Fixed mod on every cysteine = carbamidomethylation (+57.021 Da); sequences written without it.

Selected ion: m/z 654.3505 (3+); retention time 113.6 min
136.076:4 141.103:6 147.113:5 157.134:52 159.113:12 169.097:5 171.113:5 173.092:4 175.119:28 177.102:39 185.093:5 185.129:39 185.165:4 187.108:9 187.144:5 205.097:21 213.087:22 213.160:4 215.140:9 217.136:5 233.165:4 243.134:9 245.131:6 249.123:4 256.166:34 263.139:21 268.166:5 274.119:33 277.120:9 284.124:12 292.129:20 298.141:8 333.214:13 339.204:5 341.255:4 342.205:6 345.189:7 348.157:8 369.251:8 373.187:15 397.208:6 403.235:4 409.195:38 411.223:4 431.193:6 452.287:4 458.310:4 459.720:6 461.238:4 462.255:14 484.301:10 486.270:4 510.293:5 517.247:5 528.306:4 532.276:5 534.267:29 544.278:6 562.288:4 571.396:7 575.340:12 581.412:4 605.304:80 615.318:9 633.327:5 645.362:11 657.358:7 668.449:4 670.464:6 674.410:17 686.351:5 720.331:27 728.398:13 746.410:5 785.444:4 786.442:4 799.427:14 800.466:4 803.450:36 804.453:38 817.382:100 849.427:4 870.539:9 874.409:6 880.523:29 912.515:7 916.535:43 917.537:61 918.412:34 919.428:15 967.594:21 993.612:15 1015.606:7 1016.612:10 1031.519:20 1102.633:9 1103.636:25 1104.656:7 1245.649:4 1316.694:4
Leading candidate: AIALFEATLITPDAPFDR [99%]
Elemental formula: C91H141N21O27
Precursor error: -0.5 ppm
Bond coverage: 12 of 17
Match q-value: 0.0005
Annotation:
157.134 → a2
175.119 → y1
185.129 → b2
256.166 → b3
284.124 → int(PDA)
341.255 → a4
348.157 → int(FEA)
369.251 → b4
409.195 → y7++
431.193 → int(DAPF)
459.720 → y8++
461.238 → int(ALFE)
534.267 → y4
605.304 → y5
645.362 → b6
720.331 → y6
817.382 → y7
912.515 → b9-H2O
1031.519 → y9
1245.649 → y11
1316.694 → y12
Probable co-eluting peptide: GFSVLEVIESVK, 2+, precursor 653.87. Ions: y1 147.113, b2 205.097, b3 292.129, y3 333.214, y4 462.255, y5 575.340, b6 633.327, y6 674.410, y7 803.450, y8 916.535, y9 1015.606, y10 1102.633

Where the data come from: Taxon: Methylocystis hydrogenophila. Sample details: strain: SC2; material: cells. Digestion enzyme: trypsin. The instrument used was Q Exactive.